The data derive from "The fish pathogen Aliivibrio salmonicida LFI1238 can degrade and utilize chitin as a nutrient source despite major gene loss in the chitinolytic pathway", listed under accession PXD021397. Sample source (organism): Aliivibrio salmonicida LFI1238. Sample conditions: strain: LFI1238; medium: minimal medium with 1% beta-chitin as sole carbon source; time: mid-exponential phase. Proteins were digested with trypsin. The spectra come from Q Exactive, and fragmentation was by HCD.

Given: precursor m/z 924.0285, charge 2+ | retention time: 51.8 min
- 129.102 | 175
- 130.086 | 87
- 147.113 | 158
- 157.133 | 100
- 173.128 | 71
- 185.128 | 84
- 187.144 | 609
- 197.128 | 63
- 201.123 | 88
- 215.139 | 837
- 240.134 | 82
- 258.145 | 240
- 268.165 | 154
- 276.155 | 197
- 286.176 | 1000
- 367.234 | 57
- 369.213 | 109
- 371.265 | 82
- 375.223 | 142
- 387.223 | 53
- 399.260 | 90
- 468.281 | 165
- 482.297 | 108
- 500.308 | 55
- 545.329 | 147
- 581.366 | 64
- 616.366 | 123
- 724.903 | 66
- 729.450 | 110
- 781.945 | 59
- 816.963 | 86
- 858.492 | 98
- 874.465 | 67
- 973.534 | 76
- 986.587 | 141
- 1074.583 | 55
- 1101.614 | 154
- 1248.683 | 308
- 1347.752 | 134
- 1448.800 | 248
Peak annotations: {"b3": 286.18, "b2": 215.14, "a2": 187.14, "y11": 1248.68, "y13": 1448.80, "y2-H2O": 258.15, "y2": 276.16, "y1-H2O": 129.10, "y1": 147.11, "y10": 1101.61, "b3-H2O": 268.17, "y5": 545.33, "y3": 375.22, "y9": 986.59, "y12": 1347.75, "y6": 616.37, "y7": 729.45, "b5-H2O": 482.30, "int. LA-CO": 157.13, "y8": 858.49, "b4": 399.26, "int. TV": 201.12, "y1-NH3": 130.09, "y15++": 816.96, "int. LA": 185.13, "a4": 371.27, "int. TV-CO": 173.13, "y13++": 724.90, "b6-H2O": 581.37, "b2-H2O": 197.13, "b5": 500.31}
ID: TLAITVFDKELAGLVEK (confident, 99%)
Calculated mass: 1846.0452 Da | Share of listed intensity explained: 89% | Bond coverage: 14 of 16 | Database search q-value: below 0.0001 | Source protein: Ribosome-recycling factor (frr, B6EK54) | Taxon: Aliivibrio salmonicida | Precursor neutral mass: 1846.042 Da